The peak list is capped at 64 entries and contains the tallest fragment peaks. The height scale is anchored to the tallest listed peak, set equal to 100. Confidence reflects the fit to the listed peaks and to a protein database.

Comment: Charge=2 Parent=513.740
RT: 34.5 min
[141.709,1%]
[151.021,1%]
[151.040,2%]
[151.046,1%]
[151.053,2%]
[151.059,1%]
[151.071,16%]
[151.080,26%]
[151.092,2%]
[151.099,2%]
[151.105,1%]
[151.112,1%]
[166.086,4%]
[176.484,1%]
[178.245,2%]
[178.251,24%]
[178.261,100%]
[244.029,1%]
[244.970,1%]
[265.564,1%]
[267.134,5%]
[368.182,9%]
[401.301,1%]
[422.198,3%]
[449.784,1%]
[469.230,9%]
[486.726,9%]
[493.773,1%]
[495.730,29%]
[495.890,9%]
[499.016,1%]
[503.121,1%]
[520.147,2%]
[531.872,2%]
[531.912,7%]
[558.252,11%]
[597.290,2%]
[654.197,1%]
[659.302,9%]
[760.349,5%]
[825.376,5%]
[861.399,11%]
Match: ETAQQTTTF (0.99)
Theoretical neutral mass: 1025.4666 Da; Backbone bonds with an ion: 5 of 8; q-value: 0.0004; Protein: Guanine nucleotide-binding protein subunit beta-4 (GNB4, Q9HAV0); Organism: Homo sapiens; Precursor neutral mass: 1025.465 Da; Order not shown by the fragments: E1-Q4
Fragment annotation: y1 (166.086), y2 (267.134), y3 (368.182), y4 (469.230), y5 (597.290), b5 (558.252), b6 (659.302), b7 (760.349), b8 (861.399)

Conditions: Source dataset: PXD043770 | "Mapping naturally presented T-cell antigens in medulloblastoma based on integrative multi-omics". Source species: Homo sapiens. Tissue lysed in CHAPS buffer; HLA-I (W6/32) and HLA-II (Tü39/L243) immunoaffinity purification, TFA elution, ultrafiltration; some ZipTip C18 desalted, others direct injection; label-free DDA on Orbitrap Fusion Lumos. Experimental condition: material: brain tumor tissue; clinical group: medulloblastoma; extract: HLA class I immunoprecipitation (W6/32). The peptides were measured without protease digestion. Instrument: Orbitrap Fusion Lumos (fragmentation by CID).